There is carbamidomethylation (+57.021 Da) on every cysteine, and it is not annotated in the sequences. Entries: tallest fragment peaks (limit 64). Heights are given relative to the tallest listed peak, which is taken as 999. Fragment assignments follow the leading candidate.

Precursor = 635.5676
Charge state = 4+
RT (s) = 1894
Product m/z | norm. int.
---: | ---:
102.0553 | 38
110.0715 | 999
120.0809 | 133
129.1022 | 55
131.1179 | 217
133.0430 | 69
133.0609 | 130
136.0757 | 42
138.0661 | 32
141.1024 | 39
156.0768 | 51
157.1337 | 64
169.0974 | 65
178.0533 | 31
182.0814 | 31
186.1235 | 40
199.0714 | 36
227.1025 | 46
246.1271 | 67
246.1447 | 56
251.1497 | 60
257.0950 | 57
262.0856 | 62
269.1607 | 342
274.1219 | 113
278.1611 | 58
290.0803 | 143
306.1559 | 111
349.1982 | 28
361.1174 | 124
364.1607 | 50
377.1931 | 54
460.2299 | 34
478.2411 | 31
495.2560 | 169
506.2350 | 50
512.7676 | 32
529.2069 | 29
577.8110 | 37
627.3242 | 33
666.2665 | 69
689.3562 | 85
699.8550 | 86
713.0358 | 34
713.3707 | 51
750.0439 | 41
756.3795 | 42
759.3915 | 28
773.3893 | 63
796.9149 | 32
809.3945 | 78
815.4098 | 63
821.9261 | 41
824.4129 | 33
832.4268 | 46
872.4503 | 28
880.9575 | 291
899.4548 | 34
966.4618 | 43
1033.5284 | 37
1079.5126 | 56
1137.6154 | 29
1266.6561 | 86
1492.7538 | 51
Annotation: 102.0553 imm E; 110.0715 imm H; 120.0809 imm F; 133.0430 imm C(cam); 141.1024 int. AP-CO; 169.0974 int. AP; 227.1025 int. EP; 246.1271 a2; 251.1497 y2-H2O; 262.0856 int. CE-CO; 269.1607 y2; 274.1219 b2; 290.0803 int. CE; 306.1559 int. PAH; 361.1174 int. CEA; 364.1607 int. PEH; 377.1931 int. APAH; 495.2560 y4; 689.3562 y18^3; 713.0358 y19^3; 713.3707 y19^3 13C; 796.9149 y13^2; 809.3945 y21^3; 832.4268 y14^2; 872.4503 y15-NH3^2; 880.9575 y15^2; 1033.5284 y18^2
Sequence: ICEAPAHPAAQRPQFQIEPEHL
Estimated confidence: high, 90%
Modifications: only the fixed ones
Calculated mass: 2538.2438 Da
Intensity explained: 63%
Bond coverage: 9 of 21
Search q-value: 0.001
Protein: Ig-like domain-containing protein (A0A1I8I158)
Protein's organism: Macrostomum lignano
Measured neutral mass: 2538.241 Da

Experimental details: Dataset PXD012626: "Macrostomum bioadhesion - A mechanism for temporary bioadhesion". Organism(s): Macrostomum lignano. Conditions of this sample: strain: DV1; material: adhesive footprints. Protease: chymotrypsin. The peptide ions were fragmented by HCD; the mass spectrometer was Q Exactive.